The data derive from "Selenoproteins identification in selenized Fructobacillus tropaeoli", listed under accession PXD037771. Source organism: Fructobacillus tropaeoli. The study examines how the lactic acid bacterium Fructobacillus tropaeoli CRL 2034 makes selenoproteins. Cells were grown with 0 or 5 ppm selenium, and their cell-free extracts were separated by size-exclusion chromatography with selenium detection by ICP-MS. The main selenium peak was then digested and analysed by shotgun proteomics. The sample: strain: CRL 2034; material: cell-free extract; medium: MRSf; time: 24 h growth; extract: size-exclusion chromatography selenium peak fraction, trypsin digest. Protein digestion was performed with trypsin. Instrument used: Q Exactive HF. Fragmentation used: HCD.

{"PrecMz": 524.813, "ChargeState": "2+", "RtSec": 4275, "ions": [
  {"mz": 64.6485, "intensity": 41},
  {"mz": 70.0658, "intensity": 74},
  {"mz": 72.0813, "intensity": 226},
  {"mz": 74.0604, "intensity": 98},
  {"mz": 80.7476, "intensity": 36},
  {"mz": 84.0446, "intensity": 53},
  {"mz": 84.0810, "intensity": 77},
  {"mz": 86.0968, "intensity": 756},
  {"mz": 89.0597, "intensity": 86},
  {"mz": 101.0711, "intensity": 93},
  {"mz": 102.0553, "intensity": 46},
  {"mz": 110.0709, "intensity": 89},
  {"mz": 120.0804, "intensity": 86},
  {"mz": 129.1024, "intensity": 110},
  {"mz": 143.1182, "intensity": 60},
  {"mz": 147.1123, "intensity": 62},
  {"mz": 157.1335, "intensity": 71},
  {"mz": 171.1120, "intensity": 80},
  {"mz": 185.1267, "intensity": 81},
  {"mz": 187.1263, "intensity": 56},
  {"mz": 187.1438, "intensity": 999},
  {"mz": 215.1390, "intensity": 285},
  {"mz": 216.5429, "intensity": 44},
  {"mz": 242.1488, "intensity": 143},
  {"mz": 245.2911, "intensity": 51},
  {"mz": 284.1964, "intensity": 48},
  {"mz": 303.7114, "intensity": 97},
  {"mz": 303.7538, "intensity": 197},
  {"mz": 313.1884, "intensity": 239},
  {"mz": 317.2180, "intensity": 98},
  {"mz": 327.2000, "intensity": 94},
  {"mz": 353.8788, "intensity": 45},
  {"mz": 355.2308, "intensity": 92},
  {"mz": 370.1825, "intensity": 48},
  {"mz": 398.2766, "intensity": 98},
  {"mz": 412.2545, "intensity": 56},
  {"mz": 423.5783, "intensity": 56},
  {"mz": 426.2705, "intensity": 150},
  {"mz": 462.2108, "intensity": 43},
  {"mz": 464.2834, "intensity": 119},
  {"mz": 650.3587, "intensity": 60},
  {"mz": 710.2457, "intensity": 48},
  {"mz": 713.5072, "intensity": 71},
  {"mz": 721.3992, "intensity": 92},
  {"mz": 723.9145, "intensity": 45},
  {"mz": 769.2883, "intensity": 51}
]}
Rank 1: TLIAWFGLK 0.99
Chemical formula: C53H81N11O11 | Calculated mass: 1047.6117 Da | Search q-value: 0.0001 | Residues whose order the peaks leave open: T1-L2, G7-L8
Labelled peaks: a2 (187.1438) | imm(L/I) (86.0968) | b2 (215.1390) | y4 (464.2834) | y1-H2O (129.1024) | y3 (317.2180) | a1 (74.0604) | y6 (721.3992) | imm(F) (120.0804) | int. IA (185.1267) | int. GL (171.1120) | imm(K-NH3) (84.0810) | int. IA-CO (157.1335) | y1 (147.1123) | int. GL-CO (143.1182) | y5 (650.3587) | int. AWFG (462.2108)